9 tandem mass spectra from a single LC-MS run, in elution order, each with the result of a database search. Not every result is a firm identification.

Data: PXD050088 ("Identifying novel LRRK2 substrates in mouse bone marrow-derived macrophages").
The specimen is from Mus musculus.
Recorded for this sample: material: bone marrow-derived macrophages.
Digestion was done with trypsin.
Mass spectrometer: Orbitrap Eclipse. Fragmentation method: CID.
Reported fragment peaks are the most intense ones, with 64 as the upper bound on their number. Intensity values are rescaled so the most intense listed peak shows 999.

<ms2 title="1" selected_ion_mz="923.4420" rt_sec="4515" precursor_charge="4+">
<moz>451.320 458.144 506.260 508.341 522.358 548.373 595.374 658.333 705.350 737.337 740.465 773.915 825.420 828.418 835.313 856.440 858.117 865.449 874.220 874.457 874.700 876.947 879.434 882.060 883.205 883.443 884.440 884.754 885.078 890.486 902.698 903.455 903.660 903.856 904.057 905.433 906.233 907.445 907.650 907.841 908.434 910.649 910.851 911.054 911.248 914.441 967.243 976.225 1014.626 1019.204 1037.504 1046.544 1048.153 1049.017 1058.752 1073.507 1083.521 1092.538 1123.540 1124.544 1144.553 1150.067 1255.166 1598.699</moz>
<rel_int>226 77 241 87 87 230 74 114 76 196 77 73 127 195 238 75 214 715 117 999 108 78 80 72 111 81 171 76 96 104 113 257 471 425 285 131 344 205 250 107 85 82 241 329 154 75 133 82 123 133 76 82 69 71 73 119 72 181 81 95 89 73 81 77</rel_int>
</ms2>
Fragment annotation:
ion	m/z
y1+	451.32
y2+	548.37
y16++	1092.54
y16-H2O++	1083.52
Peptide call: [+304.2071]-RAS[+79.9663]VC[+57.0215]AEAYNPDEEEDDAESRIIHPK[+304.2071] at M+1, probability 0.20; alternatively [+304.2071]-RASVC[+57.0215]AEAY[+79.9663]NPDEEEDDAESRIIHPK[+304.2071] at M+1, probability 0.20; alternatively [+304.2071]-RASVC[+57.0215]AEAYNPDEEEDDAES[+79.9663]RIIHPK[+304.2071] at M+1, probability 0.10

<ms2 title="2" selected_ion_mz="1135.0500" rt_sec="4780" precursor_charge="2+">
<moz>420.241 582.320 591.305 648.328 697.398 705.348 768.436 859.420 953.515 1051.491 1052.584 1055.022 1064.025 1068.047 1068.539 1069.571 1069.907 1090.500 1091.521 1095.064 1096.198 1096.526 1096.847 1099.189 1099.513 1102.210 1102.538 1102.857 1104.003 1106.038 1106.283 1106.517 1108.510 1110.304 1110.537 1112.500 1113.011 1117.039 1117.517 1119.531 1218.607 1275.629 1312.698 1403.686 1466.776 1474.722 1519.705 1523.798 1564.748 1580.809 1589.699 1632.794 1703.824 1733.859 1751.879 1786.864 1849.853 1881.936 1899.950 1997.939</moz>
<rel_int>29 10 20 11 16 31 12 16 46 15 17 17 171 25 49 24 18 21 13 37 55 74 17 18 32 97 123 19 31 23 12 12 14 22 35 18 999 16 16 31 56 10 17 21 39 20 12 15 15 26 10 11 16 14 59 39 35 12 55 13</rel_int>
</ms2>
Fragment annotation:
ion	m/z
y10+	1051.49
y15+	1564.75
y19+	1849.85
b1+	420.24
b3+	591.31
b4+	648.33
b5+	705.35
b7+	859.42
b9+	1119.53
b10+	1218.61
b11+	1275.63
b12+	1403.69
b13+	1474.72
b18+	1997.94
y7-H3PO4+	697.40
y8-H3PO4+	768.44
y10-H3PO4+	953.52
y11-H3PO4+	1052.58
y13-H3PO4+	1312.70
y15-H3PO4+	1466.78
y16-H3PO4+	1523.80
y17-H3PO4+	1580.81
y19-H3PO4+	1751.88
b17-H3PO4+	1786.86
b18-H3PO4+	1899.95
Peptide call: [+304.2071]-N[+0.9840]GNGGPGPYVGQAGT[+79.9663]ATLPR, probability 0.90
Mods: a TMTpro tag on the N-terminus, deamidation on N1 and phosphorylation on T15 | Stretches of unproven order: G2-N3, P6-G7, P8-Y9, G14-L18, P19-R20

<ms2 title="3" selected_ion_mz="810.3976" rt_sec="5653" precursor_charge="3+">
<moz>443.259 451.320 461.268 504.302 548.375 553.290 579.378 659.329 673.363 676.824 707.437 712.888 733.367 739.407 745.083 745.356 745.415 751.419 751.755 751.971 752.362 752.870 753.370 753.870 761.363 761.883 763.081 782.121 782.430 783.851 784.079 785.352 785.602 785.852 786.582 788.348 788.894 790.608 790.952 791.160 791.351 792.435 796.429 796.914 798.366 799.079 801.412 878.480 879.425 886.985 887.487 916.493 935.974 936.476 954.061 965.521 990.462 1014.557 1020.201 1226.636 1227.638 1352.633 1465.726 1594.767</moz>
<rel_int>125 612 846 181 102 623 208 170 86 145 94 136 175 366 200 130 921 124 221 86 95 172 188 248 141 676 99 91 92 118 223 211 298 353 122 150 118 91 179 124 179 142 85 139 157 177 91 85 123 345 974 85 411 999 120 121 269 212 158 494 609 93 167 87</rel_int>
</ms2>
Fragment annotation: none made
Peptide call: no reliable match

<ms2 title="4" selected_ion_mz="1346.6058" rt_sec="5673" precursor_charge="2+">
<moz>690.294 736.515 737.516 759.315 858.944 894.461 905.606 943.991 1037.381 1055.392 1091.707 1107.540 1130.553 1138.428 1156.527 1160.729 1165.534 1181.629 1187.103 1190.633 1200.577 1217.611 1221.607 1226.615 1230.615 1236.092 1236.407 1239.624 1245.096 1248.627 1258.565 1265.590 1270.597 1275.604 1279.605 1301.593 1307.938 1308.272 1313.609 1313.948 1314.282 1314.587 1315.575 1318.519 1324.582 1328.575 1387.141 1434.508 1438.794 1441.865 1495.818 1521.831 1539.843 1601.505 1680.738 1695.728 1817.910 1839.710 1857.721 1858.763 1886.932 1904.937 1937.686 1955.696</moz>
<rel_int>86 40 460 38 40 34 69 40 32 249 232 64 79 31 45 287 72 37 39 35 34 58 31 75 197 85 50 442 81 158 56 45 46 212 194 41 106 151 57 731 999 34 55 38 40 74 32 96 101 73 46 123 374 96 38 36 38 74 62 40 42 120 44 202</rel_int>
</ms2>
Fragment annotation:
ion	m/z
y7+	690.29
y10+	1055.39
y11+	1236.41
y13+	1434.51
y14+	1601.51
y18+	1955.70
b1+	737.52
b3+	905.61
b5+	1091.71
b15++	1165.53
b17++	1258.57
y8-H3PO4+	759.32
y10-H2O+	1037.38
y11-H3PO4+	1138.43
y18-H3PO4+	1857.72
y18-H2O+	1937.69
b6-H3PO4+	1160.73
b8-H2O+	1438.79
b9-H3PO4+	1539.84
b11-H2O+	1817.91
b12-H3PO4+	1904.94
b15-H2O++	1156.53
b18-H3PO4++	1245.10
Peptide call: [+304.2071]-K[+304.2071]PASVS[+79.9663]PTT[+79.9663]PTS[+79.9663]PTEGEAS, probability 0.85; alternatively [+304.2071]-K[+304.2071]PASVS[+79.9663]PT[+79.9663]TPTS[+79.9663]PTEGEAS, probability 0.10
Mods: a TMTpro tag on the N-terminus, a TMTpro tag on K1, phosphorylation on S6, phosphorylation on T9 and phosphorylation on S12 | Stretches of unproven order: P2-A3, S4-V5, P7-T8, P10-S12, P13-E15, G16-E17, A18-S19

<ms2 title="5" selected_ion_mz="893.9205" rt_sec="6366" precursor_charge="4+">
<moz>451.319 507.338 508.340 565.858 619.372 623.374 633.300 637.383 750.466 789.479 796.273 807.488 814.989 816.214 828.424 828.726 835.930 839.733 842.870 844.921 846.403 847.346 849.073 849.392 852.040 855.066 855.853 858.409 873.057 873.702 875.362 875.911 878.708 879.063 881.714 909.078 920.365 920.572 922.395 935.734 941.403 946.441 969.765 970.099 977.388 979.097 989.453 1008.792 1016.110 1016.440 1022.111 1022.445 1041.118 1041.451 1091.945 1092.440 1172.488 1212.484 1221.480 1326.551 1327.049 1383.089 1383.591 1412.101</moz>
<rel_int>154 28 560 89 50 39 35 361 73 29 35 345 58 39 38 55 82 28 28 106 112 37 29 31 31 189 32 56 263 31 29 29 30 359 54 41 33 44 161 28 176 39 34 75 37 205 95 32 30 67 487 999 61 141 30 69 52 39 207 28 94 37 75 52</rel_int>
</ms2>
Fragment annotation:
ion	m/z
y1+	451.32
y2+	508.34
y3+	637.38
y4+	750.47
y5+	807.49
y6+	920.57
y8++	565.86
y9++	623.37
b9++	633.30
b13++	920.37
b14++	977.39
b16++	1091.95
b19++	1221.48
b21++	1326.55
b22++	1383.09
b22+++	922.40
b23+++	941.40
b24+++	979.10
b25+++	1022.11
b26+++	1041.12
y3-H2O+	619.37
y5-H2O+	789.48
b19-H3PO4++	1172.49
b19-H2O++	1212.48
b25+++ 13C	1022.45
b26+++ 13C	1041.45
b16++ 13C	1092.44
b21++ 13C	1327.05
b22++ 13C	1383.59
Peptide call: [+304.2071]-LSRHGS[+79.9663]GADS[+79.9663]DYENTQSGDPLLGLEGK[+304.2071] at M+1, probability 0.50; alternatively [+304.2071]-LS[+79.9663]RHGSGADS[+79.9663]DYENTQSGDPLLGLEGK[+304.2071] at M+1, probability 0.25; alternatively [+304.2071]-LSRHGS[+79.9663]GADSDY[+79.9663]ENTQSGDPLLGLEGK[+304.2071] at M+1, probability 0.10

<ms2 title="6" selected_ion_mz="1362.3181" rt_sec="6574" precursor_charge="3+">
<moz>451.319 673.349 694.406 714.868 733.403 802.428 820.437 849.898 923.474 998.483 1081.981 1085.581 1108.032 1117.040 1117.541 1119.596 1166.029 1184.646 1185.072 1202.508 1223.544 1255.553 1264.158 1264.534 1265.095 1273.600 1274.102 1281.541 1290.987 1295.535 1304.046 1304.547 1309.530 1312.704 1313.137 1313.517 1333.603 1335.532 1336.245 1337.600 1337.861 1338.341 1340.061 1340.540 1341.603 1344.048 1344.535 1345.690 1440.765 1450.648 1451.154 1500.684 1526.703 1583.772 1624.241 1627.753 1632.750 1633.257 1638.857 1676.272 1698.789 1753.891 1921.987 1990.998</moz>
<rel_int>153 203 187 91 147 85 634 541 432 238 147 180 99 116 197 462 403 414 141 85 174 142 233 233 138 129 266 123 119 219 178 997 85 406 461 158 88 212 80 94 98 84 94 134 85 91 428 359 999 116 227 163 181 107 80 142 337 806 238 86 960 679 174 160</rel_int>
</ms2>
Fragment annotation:
ion	m/z
y1+	451.32
y4+	694.41
y7+	923.47
y9+	1119.60
y11+	1345.69
y11++	673.35
y12+	1526.70
y13+	1627.75
y14+	1698.79
y14++	849.90
y17++	998.48
y18++	1081.98
y20++	1166.03
y21++	1223.54
y25++	1450.65
y29++	1632.75
y30++	1676.27
b4+	733.40
b5+	820.44
b8+	1085.58
b9+	1184.65
b10+	1312.70
b11+	1440.77
b13+	1638.86
b14+	1753.89
b16+	1921.99
y12-H3PO4++	714.87
y20-H3PO4++	1117.04
y23-H3PO4++	1273.60
y29-H3PO4++	1583.77
y29-NH3++	1624.24
b5-H2O+	802.43
b17-H3PO4+	1991.00
y20-H3PO4++ 13C	1117.54
y23-H3PO4++ 13C	1274.10
y25++ 13C	1451.15
y29++ 13C	1633.26
Peptide call: [+304.2071]-VEEASPPAVQQPTDPAS[+79.9663]PTVATT[+79.9663]PEPVGGDAGDK[+304.2071] at M+1, probability 0.95
Mods: a TMTpro tag on the N-terminus, phosphorylation on S17, phosphorylation on T23 and a TMTpro tag on K34 | Stretches of unproven order: V1-A4, P6-A8, P12-T13, P15-A16, P18-V20, P24-E25, P26-V27, G28-D30, A31-D33

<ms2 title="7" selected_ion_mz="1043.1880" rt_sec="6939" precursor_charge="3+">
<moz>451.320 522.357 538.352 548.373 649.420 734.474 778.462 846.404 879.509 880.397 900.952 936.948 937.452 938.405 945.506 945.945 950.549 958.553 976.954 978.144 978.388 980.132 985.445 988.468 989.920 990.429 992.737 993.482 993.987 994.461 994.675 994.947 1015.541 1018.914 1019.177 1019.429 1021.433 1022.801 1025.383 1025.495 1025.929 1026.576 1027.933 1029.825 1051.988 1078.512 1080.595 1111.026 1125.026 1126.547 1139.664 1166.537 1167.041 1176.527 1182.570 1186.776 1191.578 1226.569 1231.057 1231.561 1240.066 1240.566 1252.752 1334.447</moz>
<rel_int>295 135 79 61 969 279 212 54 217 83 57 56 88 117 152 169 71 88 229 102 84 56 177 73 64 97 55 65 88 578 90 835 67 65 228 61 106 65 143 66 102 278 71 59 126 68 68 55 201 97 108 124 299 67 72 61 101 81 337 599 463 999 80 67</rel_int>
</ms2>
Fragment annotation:
ion	m/z
y1+	451.32
y3+	649.42
y4+	778.46
y5+	879.51
y6+	1026.58
y7+	1139.66
y8+	1252.75
b7+	1078.51
b14++	938.41
b15++	994.95
b17++	1125.03
b19++	1240.07
y18-NH3++	1191.58
b15-H3PO4++	945.95
b18-H3PO4++	1126.55
b18-H2O++	1166.54
b19-H2O++	1231.06
b18-H2O++ 13C	1167.04
b19-H2O++ 13C	1231.56
b19++ 13C	1240.57
Peptide call: [+304.2071]-EHSAYADTATS[+79.9663]EEVLLFTEPTK[+304.2071], probability 0.30; alternatively [+304.2071]-EHSAY[+79.9663]ADTATSEEVLLFTEPTK[+304.2071], probability 0.20; alternatively [+304.2071]-EHSAYADT[+79.9663]ATSEEVLLFTEPTK[+304.2071], probability 0.15; alternatively [+304.2071]-EHSAYADTAT[+79.9663]SEEVLLFTEPTK[+304.2071], probability 0.10

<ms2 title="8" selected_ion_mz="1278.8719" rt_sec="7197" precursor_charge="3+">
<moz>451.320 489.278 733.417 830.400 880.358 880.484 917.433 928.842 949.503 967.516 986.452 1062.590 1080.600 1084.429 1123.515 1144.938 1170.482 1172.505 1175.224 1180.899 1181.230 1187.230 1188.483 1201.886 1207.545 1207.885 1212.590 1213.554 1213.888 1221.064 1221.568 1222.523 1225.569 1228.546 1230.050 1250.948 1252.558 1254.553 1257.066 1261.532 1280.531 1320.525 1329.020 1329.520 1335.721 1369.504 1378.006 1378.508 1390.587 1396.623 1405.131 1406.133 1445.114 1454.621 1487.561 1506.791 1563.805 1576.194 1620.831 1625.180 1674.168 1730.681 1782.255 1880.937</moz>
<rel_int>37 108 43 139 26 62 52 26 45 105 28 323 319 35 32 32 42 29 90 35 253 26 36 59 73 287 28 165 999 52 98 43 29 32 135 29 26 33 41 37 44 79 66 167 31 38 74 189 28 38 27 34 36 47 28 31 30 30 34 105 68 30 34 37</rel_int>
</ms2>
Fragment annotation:
ion	m/z
y5+	489.28
y8+	830.40
y9+	917.43
y10+	1084.43
y13+	1487.56
y27++	1378.01
b5+	733.42
b6+	880.48
b7+	967.52
b8+	1080.60
b11+	1335.72
b14+	1506.79
b15+	1563.81
b16+	1620.83
b18+	1880.94
y10-H3PO4+	986.45
y11-H3PO4+	1123.52
y17-H3PO4++	928.84
y27-H3PO4++	1329.02
y27-NH3++	1369.50
b7-H2O+	949.50
b8-H2O+	1062.59
y27-H3PO4++ 13C	1329.52
y27++ 13C	1378.51
Peptide call: [+304.2071]-AAQSAFSIPSAGGGGGPYGS[+79.9663]QDS[+79.9663]VHS[+79.9663]SPEDSVGAR, probability 0.65; alternatively [+304.2071]-AAQSAFSIPSAGGGGGPYGS[+79.9663]QDS[+79.9663]VHSS[+79.9663]PEDSVGAR, probability 0.15

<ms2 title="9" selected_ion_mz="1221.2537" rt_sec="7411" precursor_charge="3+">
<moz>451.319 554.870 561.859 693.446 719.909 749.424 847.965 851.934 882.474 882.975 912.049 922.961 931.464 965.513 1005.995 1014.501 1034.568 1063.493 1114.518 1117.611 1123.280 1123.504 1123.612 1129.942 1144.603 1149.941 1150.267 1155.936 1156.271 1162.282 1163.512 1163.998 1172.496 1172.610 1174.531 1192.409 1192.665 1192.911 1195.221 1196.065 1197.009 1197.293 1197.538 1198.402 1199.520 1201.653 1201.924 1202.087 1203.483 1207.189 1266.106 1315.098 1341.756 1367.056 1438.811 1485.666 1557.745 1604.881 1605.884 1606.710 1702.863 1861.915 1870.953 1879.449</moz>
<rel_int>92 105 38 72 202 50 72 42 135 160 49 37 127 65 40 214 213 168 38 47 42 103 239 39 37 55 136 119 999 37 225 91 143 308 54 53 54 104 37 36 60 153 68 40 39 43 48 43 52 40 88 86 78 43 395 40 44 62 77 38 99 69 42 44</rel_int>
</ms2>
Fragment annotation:
ion	m/z
y1+	451.32
y3+	693.45
y6+	1034.57
y9+	1341.76
y10+	1438.81
y10++	719.91
y12+	1702.86
y12++	851.93
b8++	749.42
y12-H3PO4+	1604.88
b10-H3PO4++	847.97
b11-H3PO4+	1861.92
b11-H3PO4++	931.46
b13-H3PO4++	1063.49
y12-H3PO4+ 13C	1605.88
Peptide call: [+304.2071]-SSQSLEEK[+304.2071]S[+79.9663]QS[+79.9663]PS[+79.9663]PPPLPEDLEK[+304.2071], probability 0.45; alternatively [+304.2071]-S[+79.9663]SQSLEEK[+304.2071]SQS[+79.9663]PS[+79.9663]PPPLPEDLEK[+304.2071], probability 0.20; alternatively [+304.2071]-SSQS[+79.9663]LEEK[+304.2071]SQS[+79.9663]PS[+79.9663]PPPLPEDLEK[+304.2071], probability 0.10; alternatively [+304.2071]-SS[+79.9663]QSLEEK[+304.2071]SQS[+79.9663]PS[+79.9663]PPPLPEDLEK[+304.2071], probability 0.10